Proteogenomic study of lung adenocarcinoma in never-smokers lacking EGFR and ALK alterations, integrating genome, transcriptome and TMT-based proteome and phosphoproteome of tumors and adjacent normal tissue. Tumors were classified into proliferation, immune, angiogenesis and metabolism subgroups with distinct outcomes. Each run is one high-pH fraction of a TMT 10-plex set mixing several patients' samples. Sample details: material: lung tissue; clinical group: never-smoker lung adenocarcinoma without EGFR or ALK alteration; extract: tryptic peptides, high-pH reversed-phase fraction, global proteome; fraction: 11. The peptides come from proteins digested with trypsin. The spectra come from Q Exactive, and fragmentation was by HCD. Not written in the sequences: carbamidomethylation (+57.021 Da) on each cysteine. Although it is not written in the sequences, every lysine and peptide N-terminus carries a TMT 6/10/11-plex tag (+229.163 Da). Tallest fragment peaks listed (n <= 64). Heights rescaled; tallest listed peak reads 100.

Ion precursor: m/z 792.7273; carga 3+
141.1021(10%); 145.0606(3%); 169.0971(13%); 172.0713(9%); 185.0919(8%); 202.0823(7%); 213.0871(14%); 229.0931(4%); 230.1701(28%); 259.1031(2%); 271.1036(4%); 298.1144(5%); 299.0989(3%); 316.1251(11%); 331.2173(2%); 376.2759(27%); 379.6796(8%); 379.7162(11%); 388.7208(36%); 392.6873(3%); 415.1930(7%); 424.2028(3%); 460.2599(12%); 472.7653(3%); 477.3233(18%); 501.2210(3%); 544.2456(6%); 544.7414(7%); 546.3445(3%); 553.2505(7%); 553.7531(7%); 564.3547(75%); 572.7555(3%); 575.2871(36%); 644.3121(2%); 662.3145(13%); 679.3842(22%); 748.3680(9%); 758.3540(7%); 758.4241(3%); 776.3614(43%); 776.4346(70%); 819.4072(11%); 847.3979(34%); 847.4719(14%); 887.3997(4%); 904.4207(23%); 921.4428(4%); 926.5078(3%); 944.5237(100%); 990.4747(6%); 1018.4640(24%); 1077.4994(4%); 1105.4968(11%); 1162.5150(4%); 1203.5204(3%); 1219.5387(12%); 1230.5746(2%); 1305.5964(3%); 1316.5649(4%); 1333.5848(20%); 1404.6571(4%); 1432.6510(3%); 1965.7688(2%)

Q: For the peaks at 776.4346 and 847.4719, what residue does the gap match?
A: Gap: 71.0373 | Match: alanine (A) | Residue mass: 71.0371

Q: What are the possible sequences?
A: TEDSNAGNSGGNVPAPDSTK - 99%

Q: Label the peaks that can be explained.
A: {"376.2759": "y1", "477.3233": "y2", "564.3547": "y3", "679.3842": "y4", "776.4346": "y5", "388.7208": "y5^2", "847.4719": "y6", "944.5237": "y7", "472.7653": "y7^2", "331.2173": "b1", "460.2599": "b2", "575.2871": "b3", "662.3145": "b4", "776.3614": "b5", "847.3979": "b6", "904.4207": "b7", "1018.4640": "b8", "1105.4968": "b9", "1162.5150": "b10", "1219.5387": "b11", "1333.5848": "b12", "1432.6510": "b13", "546.3445": "y3-H2O", "758.4241": "y5-H2O", "379.7162": "y5-H2O^2", "926.5078": "y7-H2O", "644.3121": "b4-H2O", "758.3540": "b5-H2O", "887.3997": "b7-NH3", "1316.5649": "b12-NH3", "748.3680": "a5", "819.4072": "a6", "990.4747": "a8", "1077.4994": "a9", "1404.6571": "a13", "141.1021": "internal-PA-CO", "145.0606": "internal-SG", "169.0971": "internal-PA", "172.0713": "internal-GN", "185.0919": "internal-PD-CO", "202.0823": "internal-SN", "213.0871": "internal-PD", "229.0931": "internal-GGN", "259.1031": "internal-GNS", "316.1251": "internal-GNSG", "230.1701": "cleaved tag"}

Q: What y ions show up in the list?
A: y1, y2, y3, y4, y5, y6 and y7.